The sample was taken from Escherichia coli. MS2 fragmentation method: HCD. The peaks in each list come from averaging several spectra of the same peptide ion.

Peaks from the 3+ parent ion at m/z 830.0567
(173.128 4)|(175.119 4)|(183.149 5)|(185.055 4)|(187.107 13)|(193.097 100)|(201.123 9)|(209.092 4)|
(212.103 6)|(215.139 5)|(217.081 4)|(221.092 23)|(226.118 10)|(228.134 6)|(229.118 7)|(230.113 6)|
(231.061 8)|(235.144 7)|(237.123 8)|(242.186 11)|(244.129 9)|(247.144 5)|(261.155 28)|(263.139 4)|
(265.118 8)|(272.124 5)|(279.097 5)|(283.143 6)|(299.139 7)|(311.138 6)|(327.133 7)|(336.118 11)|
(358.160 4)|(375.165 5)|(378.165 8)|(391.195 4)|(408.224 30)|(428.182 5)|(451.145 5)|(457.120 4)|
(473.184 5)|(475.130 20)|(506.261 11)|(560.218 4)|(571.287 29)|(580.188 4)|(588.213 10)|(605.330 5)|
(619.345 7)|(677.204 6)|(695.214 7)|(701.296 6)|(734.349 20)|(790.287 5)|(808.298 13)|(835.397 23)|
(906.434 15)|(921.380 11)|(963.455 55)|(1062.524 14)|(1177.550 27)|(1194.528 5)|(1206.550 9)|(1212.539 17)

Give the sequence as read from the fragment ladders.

The 3+ precursor ion, m/z 830.0567, has neutral mass 2487.148 Da.

Here is the y series, read from the C-terminus and starting from water plus a proton (19.018):
y2 261.155: +242.137 = a gap that fits E + L/I, or K + N (order open)
y3 408.224: +147.069 = F
y4 571.287: +163.063 = Y
y5 734.349: +163.062 = Y
y6 835.397: +101.048 = T
y7 906.434: +71.037 = A
y8 963.455: +57.021 = G
y9 1062.524: +99.069 = V
y10 1177.550: +115.026 = D
Spacing between the final y ion and MH+: 1310.61 = unidentified residues

b series, N-terminal end first, starting from the mass of a proton (1.007):
b2 221.092: +220.085 = a gap that fits G + Y (order open)
b3 336.118: +115.026 = D
b4 451.145: +115.027 = D
b5 580.188: +129.043 = E
b6 695.214: +115.026 = D
b7 808.298: +113.084 = L/I
b8 921.380: +113.082 = L/I
b10 1212.539: +291.159 = a gap that fits K + Y (order open)

From b 1212.539, y 1177.550 and the neutral mass: 99.07 = V

Reading, N- to C-terminus: [220.085]DDEDLL[291.159]VDVGATYYF[242.137] (unresolved stretches are given as masses). Leu and Ile weigh the same, so both are written L.

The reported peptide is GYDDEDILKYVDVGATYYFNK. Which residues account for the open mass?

- GY: calculated 220.085, observed 220.085
- KY: calculated 291.158, observed 291.159
- NK: calculated 242.138, observed 242.137
Peptide mass: 2487.148 Da (calculated).

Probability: 99%
Fragment assignments:
ion	m/z
y(2)	261.16
y(3)	408.22
y(4)	571.29
y(5)	734.35
y(6)	835.40
y(7)	906.43
y(8)	963.46
y(9)	1062.52
y(10)	1177.55
b(2)	221.09
b(3)	336.12
b(4)	451.15
b(5)	580.19
b(6)	695.21
b(7)	808.30
b(8)	921.38
b(10)	1212.54
y(2)-NH3	244.13
y(3)-NH3	391.20
b(6)-H2O	677.20
b(7)-H2O	790.29
b(10)-H2O	1194.53
a(2)	193.10
int(DI-CO)	201.12
int(GAT-H2O)	212.10
int(VGA)	228.13
int(DI)	229.12
int(GAT)	230.11
int(DD)	231.06
int(YV-CO)	235.14
int(TY-CO)	237.12
int(LK)	242.19
int(YV)	263.14
int(TY)	265.12
int(DVG)	272.12
int(YD)	279.10
int(YF-CO)	283.14
int(YY-CO)	299.14
int(YF)	311.14
int(YY)	327.13
int(EDI)	358.16
int(YVD)	378.17
int(TYY)	428.18
int(DEDI)	473.18
int(DDED)	475.13
int(KYVD)	506.26